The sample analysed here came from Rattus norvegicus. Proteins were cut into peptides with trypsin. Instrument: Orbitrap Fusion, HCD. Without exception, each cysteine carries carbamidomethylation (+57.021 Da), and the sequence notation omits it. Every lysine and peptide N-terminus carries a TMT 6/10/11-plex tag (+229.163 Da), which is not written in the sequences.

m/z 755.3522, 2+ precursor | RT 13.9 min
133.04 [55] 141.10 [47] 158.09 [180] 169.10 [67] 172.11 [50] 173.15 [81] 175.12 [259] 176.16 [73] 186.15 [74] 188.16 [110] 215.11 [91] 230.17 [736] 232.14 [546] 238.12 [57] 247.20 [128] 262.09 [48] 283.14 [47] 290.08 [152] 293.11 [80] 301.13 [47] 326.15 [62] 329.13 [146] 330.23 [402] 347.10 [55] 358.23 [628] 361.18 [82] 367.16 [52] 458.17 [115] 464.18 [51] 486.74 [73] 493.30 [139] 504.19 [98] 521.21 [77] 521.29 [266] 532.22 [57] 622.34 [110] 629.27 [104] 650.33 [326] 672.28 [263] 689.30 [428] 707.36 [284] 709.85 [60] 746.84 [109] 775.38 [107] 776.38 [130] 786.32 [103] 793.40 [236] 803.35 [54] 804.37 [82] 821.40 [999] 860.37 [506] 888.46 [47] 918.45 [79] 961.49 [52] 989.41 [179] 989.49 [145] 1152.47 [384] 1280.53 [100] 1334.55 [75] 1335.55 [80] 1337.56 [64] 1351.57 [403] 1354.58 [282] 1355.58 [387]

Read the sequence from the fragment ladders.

With m/z 755.3522 and charge 2+, the precursor has a neutral mass of 1508.690 Da.

With water plus a proton (19.018) as the starting point, the y ladder from the C-terminus reads:
y1 175.12: +156.10 = R
y2 232.14: +57.02 = G
y3 361.18: +129.04 = E
y4 521.21: +160.03 = C(+57.02)
y6 689.30: +168.09 = perhaps A + P (order unknown)
y7 803.35: +114.05 = N
y8 860.37: +57.02 = G
y9 989.41: +129.04 = E
y10 1152.47: +163.06 = Y
Delta (MH+ - last y): 357.23 = Q with the terminal +229.16

b series, N-terminal residue first, counted from a proton (1.007):
b1 358.23: +357.22 = Q with the terminal +229.16
b2 521.29: +163.06 = Y
b3 650.33: +129.04 = E
b4 707.36: +57.03 = G
b5 821.40: +114.04 = N
b6 918.45: +97.05 = P
b7 989.49: +71.04 = A

matched_peptide = QYEGNPACEGR; calculated_mass = 1508.688 Da.

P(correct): 0.99
What each peak is: {"y1": 175.12, "y2": 232.14, "y3": 361.18, "y4": 521.21, "y6": 689.30, "y7": 803.35, "y8": 860.37, "y9": 989.41, "y10": 1152.47, "b1": 358.23, "b2": 521.29, "b3": 650.33, "b4": 707.36, "b5": 821.40, "b6": 918.45, "b7": 989.49, "y1-NH3": 158.09, "y2-NH3": 215.11, "y4-NH3": 504.19, "y6-NH3": 672.28, "y7-NH3": 786.32, "b5-NH3": 804.37, "a1": 330.23, "a2": 493.30, "a3": 622.34, "a5": 793.40, "a7": 961.49, "prec-NH3++": 746.84, "internal PA-CO": 141.10, "internal PA": 169.10, "internal CE-CO": 262.09, "internal NPA": 283.14, "internal CE": 290.08, "internal YE": 293.11, "internal PAC": 329.13, "internal CEG": 347.10, "internal PACE": 458.17, "internal YEGN": 464.18, "immonium C(cam)": 133.04, "whole tag": 230.17}